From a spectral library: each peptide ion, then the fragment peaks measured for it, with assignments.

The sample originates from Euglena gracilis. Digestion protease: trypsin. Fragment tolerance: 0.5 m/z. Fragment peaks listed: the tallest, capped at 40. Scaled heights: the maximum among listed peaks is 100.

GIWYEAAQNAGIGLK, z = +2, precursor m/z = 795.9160
317.2 32.4 [y3+]
322.1 23.2
350.1 19.5
357.2 16.4
357.2 23.1 [b3+]
430.3 14.5 [y4+]
455.7 10.5
479.2 22.2
487.3 16.2 [y5+]
521.2 13.4
532.2 12.3
557.2 11.2
558.3 25.8 [y6+]
595.8 9.7
649.3 43.2 [b5+]
650.3 10.0 [b5+ M+1]
672.4 28.7 [y7+]
673.4 9.9 [y7+ M+1]
692.3 15.7 [a6+]
693.3 21.6
710.8 19.1 [y13++]
710.9 15.1
711.3 15.6
720.3 10.9 [b6+]
787.9 15.9
791.4 44.9 [b7+]
800.4 61.1 [y8+]
801.4 9.9 [y8+ M+1]
871.5 89.6 [y9+]
872.5 21.2 [y9+ M+1]
942.5 100.0 [y10+]
943.5 10.5 [y10+ M+1]
943.5 14.4
944.5 14.6
1071.6 96.5 [y11+]
1072.6 35.0 [y11+ M+1]
1073.6 10.5
1073.6 11.3
1234.6 61.6 [y12+]
1235.7 13.1 [y12+ M+1]
Estimated confidence: 99%

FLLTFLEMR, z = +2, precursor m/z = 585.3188
242.1 4.2
261.1 11.3 [b2+]
285.1 3.8
306.1 5.1 [y2+]
313.5 4.3
408.1 4.0
435.2 7.2 [y3+]
443.8 4.3
446.7 5.2
466.6 4.8
523.3 3.9
531.2 6.0 [y4-NH3+]
548.3 12.0 [y4+]
600.8 6.0
622.3 4.3 [b5+]
661.5 5.6
692.3 8.0
694.2 5.0
695.3 35.6 [y5+]
695.4 4.3
696.3 16.8
696.4 6.7
724.8 6.1
739.9 5.2
779.4 5.2 [y6-NH3+]
796.4 100.0 [y6+]
797.4 33.1 [y6+ M+1]
797.4 6.1
798.4 7.0
798.4 7.4
799.4 4.8
817.5 4.6
847.4 3.9 [b7-NH3+]
909.5 72.7 [y7+]
910.5 46.2 [y7+ M+1]
911.5 7.6
1022.6 5.7 [y8+]
1023.6 5.3
1054.1 3.9
1218.9 4.7
Estimated confidence: 99%

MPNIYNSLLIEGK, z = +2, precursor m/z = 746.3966
325.2 16.9 [b3-H2O+]
333.1 48.6 [y3+]
343.1 42.5 [b3+]
343.1 15.4
428.2 38.6
440.2 22.9
456.2 30.2 [b4+]
457.2 30.2
512.2 28.6
559.3 26.8 [y5+]
574.3 15.6
606.8 15.0
618.3 20.4
619.3 15.8 [b5+]
627.3 24.2
645.3 18.7
672.3 26.6 [y6+]
672.8 35.7
680.9 100.0 [y12++]
681.4 63.2
681.9 86.6
737.9 22.1
738.4 21.8 [parent-NH3++]
738.9 20.2
814.6 20.1
820.4 15.0 [b7+]
854.2 17.4
873.5 30.3 [y8+]
874.5 31.2
892.5 15.0
919.5 15.9
933.4 16.6 [b8+]
952.5 18.1
1036.6 78.7 [y9+]
1036.6 21.4
1037.6 48.9
1046.5 31.8 [b9+]
1124.1 16.6
1181.6 23.8
1360.8 17.9 [y12+]
Estimated confidence: 99%

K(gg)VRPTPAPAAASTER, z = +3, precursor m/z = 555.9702
375.2 12.5
397.2 11.9 [b6++]
401.7 52.0
402.2 54.0 [y8++]
405.2 9.8 [y3+]
419.7 7.9
432.7 20.8 [b7++]
483.2 8.6
492.2 31.1 [y4+]
493.2 7.9 [y4+ M+1]
507.8 11.3 [b9-H2O++]
516.8 28.8 [b9++]
517.3 10.0
524.2 8.7
541.3 8.3
547.8 7.9
548.5 8.4
552.3 12.8 [b10++]
563.3 43.8 [y5+]
577.5 7.8 [b4-H2O+]
632.7 7.7
634.3 86.8 [y6+]
635.3 14.3 [y6+ M+1]
635.3 8.4
696.4 56.3 [b5+]
697.4 13.9 [b5+ M+1]
698.4 8.1
705.3 58.7 [y7+]
705.3 13.9
706.3 13.6
718.0 7.9
802.4 94.7 [y8+]
803.4 16.6 [y8+ M+1]
804.4 7.7
837.5 10.5
864.5 100.0 [b7+]
865.5 15.1 [b7+ M+1]
865.5 41.7
866.5 8.0
873.4 20.0 [y9+]
Estimated confidence: 99%

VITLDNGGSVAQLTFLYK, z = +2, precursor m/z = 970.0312
270.2 28.8
310.1 80.0 [y2+]
314.2 94.6 [b3+]
315.2 46.3
409.3 28.2 [b4-H2O+]
411.2 29.9
542.3 65.1 [b5+]
656.3 31.5 [b6+]
671.4 100.0 [y5+]
672.4 44.3 [y5+ M+1]
674.4 29.6
713.4 30.2 [b7+]
714.4 39.1
813.4 29.3 [y15++]
830.4 34.1
858.4 29.7
863.9 82.4 [y16++]
864.4 28.4
864.5 31.7
864.9 30.7
895.5 28.1 [y7-NH3+]
900.7 33.3
938.5 43.3 [b10-H2O+]
951.7 30.6
961.0 34.7 [parent-H2O++]
961.5 30.1
961.5 28.6
962.0 37.8
962.0 35.1
962.5 37.0
972.2 47.4
983.6 85.7 [y8+]
984.5 57.0 [y8+ M+1]
1011.5 34.2
1015.6 30.8
1028.4 37.8
1037.5 39.1
1042.3 32.3
1082.6 52.0 [y9+]
1226.7 30.1 [y11+]
Estimated confidence: 99%